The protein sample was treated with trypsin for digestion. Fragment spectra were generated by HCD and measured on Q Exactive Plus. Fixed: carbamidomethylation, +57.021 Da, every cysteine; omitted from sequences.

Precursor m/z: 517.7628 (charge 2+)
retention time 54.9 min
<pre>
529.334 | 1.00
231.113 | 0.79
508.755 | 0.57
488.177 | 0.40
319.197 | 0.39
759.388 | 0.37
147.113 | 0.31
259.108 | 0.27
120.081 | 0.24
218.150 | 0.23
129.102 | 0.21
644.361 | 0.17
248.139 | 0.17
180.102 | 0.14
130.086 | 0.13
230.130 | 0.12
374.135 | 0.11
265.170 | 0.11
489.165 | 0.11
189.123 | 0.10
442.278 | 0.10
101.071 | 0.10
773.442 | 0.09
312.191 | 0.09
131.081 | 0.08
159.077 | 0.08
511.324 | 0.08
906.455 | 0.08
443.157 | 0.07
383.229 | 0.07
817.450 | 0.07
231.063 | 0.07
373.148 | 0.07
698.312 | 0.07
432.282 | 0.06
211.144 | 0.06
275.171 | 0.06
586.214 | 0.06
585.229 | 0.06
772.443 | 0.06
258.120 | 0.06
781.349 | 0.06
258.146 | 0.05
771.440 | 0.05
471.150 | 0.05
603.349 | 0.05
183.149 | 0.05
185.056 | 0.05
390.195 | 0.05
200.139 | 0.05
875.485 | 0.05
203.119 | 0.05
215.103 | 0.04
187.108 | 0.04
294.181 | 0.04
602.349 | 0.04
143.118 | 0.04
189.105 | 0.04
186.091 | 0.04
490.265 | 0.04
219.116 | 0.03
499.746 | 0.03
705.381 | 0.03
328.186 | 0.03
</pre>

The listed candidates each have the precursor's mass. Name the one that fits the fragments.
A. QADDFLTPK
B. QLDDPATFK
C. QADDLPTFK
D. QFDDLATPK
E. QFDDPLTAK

Which one? E, QFDDPLTAK. Matched b and y ions stand at 2 for A, 3 for B, 3 for C, 6 for D and 9 for E.

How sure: 0.99
Assigned peaks: 101.071 a1 | 120.081 imm(F) | 129.102 y1-H2O | 130.086 y1-NH3 | 147.113 y1 | 183.149 int. PL-CO | 200.139 y2-H2O | 211.144 int. PL | 218.150 y2 | 231.063 int. DD | 248.139 a2 | 258.120 b2-H2O | 259.108 b2-NH3 | 265.170 y5++ | 294.181 int. PLT-H2O | 312.191 int. PLT | 319.197 y3 | 373.148 b3-H2O | 374.135 b3-NH3 | 383.229 int. PLTA | 432.282 y4 | 488.177 b4-H2O | 489.165 b4-NH3 | 508.755 p-H2O++ | 511.324 y5-H2O | 529.334 y5 | 585.229 b5-H2O | 586.214 b5-NH3 | 644.361 y6 | 698.312 b6-H2O | 759.388 y7 | 906.455 y8